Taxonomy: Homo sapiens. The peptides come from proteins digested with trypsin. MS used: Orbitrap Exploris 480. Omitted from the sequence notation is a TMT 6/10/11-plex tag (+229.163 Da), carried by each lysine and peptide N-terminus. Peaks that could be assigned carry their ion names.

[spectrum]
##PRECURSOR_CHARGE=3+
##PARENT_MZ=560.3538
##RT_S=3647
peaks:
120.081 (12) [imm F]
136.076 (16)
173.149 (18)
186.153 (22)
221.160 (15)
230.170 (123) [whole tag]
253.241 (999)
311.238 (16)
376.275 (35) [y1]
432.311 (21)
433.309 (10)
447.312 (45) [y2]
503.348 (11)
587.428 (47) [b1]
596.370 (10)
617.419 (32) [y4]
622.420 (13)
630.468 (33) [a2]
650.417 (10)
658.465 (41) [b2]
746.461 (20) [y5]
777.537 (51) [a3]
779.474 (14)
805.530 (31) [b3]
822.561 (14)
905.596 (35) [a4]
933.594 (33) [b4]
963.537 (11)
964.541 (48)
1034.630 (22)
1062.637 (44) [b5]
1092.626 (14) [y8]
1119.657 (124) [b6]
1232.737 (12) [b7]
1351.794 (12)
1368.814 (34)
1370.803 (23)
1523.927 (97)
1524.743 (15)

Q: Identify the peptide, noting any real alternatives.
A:
1) KAFQEGIAK	99%

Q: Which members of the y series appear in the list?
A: y1, y2, y4, y5 and y8.

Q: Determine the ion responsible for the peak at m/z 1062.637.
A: Assignment for m/z 1062.637: b5, i.e. the first 5 residues (KAFQE), charge 1+.